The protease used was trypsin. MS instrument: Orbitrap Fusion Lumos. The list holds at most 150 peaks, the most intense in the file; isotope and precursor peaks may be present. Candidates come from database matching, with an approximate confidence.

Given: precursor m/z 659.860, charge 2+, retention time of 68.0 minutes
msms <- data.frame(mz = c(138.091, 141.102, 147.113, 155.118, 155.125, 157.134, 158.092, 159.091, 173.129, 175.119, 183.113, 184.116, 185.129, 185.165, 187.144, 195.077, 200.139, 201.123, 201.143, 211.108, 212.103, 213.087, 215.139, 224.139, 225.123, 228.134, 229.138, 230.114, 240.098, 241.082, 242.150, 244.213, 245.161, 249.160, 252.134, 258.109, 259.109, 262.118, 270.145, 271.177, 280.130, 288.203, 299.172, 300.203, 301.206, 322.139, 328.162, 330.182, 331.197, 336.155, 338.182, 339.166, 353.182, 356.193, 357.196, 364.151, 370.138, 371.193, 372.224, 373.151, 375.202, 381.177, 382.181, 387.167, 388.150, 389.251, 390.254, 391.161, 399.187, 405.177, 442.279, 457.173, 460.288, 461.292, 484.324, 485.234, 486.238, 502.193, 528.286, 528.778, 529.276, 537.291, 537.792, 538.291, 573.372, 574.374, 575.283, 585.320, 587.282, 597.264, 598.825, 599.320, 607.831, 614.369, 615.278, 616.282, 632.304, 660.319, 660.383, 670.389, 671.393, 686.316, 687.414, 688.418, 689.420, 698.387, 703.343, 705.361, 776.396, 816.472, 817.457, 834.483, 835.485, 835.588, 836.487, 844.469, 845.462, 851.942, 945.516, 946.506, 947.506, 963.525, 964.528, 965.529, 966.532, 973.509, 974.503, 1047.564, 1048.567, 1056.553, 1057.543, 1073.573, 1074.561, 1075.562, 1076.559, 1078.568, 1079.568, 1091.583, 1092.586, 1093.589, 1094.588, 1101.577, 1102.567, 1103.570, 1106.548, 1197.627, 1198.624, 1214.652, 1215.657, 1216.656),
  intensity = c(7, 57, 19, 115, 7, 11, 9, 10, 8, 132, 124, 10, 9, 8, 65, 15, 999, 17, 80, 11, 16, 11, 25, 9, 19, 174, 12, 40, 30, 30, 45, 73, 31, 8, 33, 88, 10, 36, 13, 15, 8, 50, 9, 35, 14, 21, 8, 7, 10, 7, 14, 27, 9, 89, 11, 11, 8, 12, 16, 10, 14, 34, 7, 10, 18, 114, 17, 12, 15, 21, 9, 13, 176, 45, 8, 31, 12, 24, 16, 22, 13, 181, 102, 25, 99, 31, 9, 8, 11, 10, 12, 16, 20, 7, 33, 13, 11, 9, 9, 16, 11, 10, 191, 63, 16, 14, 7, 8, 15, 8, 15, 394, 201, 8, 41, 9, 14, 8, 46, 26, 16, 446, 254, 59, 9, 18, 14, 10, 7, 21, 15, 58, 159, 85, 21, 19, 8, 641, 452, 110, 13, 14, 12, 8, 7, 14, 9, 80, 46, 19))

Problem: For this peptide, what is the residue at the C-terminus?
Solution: R, arginine.

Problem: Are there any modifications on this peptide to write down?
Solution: No modification to report.

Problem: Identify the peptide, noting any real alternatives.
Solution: NIQEFNLATLR - 0.99

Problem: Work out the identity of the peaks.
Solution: 157.134 int LA-CO, 158.092 y1-NH3, 175.119 y1, 185.129 int LA, 187.144 int TL-CO, 200.139 a2, 201.143 a2 isotope, 211.108 b2-NH3, 215.139 int TL, 228.134 b2, 229.138 b2 isotope, 230.114 int QE-CO, 240.098 int QE-H2O, 242.150 int IQ, 258.109 int QE, 259.109 int QE isotope, 262.118 int FN, 271.177 y2-NH3, 288.203 y2, 299.172 int NLA, 338.182 b3-H2O, 339.166 b3-NH3, 353.182 int IQE-H2O, 356.193 b3, 357.196 b3 isotope, 371.193 int IQE, 372.224 y3-NH3, 373.151 int EFN-H2O, 375.202 int FNL, 387.167 int QEF-H2O, 389.251 y3, 390.254 y3 isotope, 391.161 int EFN, 405.177 int QEF, 442.279 y4-H2O, 460.288 y4, 461.292 y4 isotope, 485.234 b4, 486.238 b4 isotope, 537.291 y9-H2O²⁺, 537.792 y9-H2O²⁺ isotope, 538.291 y9-H2O²⁺ 2nd isotope, 573.372 y5, 574.374 y5 isotope, 615.278 b5-NH3, 616.282 b5-NH3 isotope, 632.304 b5, 670.389 y6-NH3, 671.393 y6-NH3 isotope, 687.414 y6, 688.418 y6 isotope, 689.420 y6 2nd isotope, 816.472 y7-H2O, 817.457 y7-NH3, 834.483 y7, 835.485 y7 isotope, 836.487 y7 2nd isotope, 945.516 y8-H2O, 946.506 y8-NH3, 947.506 y8-NH3 isotope, 963.525 y8, 964.528 y8 isotope, 965.529 y8 2nd isotope, 966.532 y8 3rd isotope, 1073.573 y9-H2O, 1074.561 y9-NH3, 1075.562 y9-NH3 isotope, 1076.559 y9-NH3 2nd isotope, 1091.583 y9, 1092.586 y9 isotope, 1093.589 y9 2nd isotope, 1094.588 y9 3rd isotope

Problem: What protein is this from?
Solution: p-glycoprotein 6, putative (EHI_081130, B1N3U1), residues 335 to 345 (other genes whose proteins hold it: 1).

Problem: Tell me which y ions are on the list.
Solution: y1, y2, y3, y4, y5, y6, y7, y8 and y9.

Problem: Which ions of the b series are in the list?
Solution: b2, b3, b4 and b5.

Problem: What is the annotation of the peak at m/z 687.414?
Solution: The ion y6 accounts for m/z 687.414: the last 6 residues (NLATLR), charge 1+.